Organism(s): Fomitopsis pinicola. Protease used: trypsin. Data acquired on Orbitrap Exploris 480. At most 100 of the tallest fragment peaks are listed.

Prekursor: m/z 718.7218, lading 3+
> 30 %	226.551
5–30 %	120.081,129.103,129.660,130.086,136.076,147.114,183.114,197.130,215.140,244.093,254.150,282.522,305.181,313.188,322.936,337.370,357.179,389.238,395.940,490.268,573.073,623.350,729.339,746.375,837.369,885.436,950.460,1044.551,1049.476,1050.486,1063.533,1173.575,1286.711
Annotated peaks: 147.114 -> y1, 305.181 -> y3, 490.268 -> y5, 746.375 -> y7, 1044.551 -> y10, 1173.575 -> y11, 313.188 -> b3, 129.103 -> y1-H2O, 130.086 -> y1-NH3, 729.339 -> y7-NH3, 623.350 -> b7-H2O
Peptide: QALLASGVQIEGLQQQGQASK
Match confidence: 90%
Calculated mass: 2153.1440 Da; Precursor mass error: -0.2 ppm; Intensity explained: 25%; Bond coverage: 7 of 20; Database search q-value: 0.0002; Precursor neutral mass: 2153.144 Da